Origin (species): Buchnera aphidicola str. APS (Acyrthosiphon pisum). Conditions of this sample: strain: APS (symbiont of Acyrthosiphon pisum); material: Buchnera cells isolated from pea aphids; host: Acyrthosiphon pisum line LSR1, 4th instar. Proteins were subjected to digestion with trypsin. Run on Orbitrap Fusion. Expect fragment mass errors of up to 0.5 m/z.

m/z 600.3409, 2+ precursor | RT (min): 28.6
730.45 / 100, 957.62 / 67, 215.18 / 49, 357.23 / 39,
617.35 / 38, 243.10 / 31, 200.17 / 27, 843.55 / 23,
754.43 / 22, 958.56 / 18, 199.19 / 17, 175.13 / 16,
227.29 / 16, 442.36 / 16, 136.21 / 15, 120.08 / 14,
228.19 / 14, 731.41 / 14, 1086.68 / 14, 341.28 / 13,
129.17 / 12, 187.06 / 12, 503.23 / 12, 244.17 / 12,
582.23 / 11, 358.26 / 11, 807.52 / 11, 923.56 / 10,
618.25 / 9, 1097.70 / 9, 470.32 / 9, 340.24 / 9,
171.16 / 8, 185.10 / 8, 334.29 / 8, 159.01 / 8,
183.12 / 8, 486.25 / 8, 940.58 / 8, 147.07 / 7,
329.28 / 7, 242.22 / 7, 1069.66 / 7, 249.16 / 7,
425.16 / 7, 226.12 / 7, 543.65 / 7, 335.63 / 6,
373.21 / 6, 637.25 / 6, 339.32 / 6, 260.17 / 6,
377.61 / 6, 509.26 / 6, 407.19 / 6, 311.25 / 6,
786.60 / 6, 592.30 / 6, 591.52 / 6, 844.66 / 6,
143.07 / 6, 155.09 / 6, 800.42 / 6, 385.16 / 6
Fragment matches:
175.13 y1 +R
503.23 y4 +TNI
617.35 y5 +N
730.45 y6 +I
843.55 y7 +I
957.62 y8 +N
1086.68 y9 +E
243.10 b2 +IE
357.23 b3 +N
470.32 b4 +I
385.16 y3-17
486.25 y4-17
940.58 y8-17
1069.66 y9-17
226.12 b2-17
339.32 b3-18
340.24 b3-17
215.18 a2
329.28 a3
442.36 a4
591.52 prec-18^2+
358.26 b3 iso1
618.25 y5 iso1
731.41 y6 iso1
844.66 y7 iso1
958.56 y8 iso1
Peptide: IENIINTNIR 0.99
Molecular formula: C51H90N16O17 | Calculated mass: 1198.6670 Da | Bonds covered: 7 of 9 | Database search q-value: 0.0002 | Protein: Alanine--tRNA ligase (alaS, P57483) | Residues: 612-621 | Measured neutral mass: 1198.667 Da | Order not shown by the fragments: T7-I9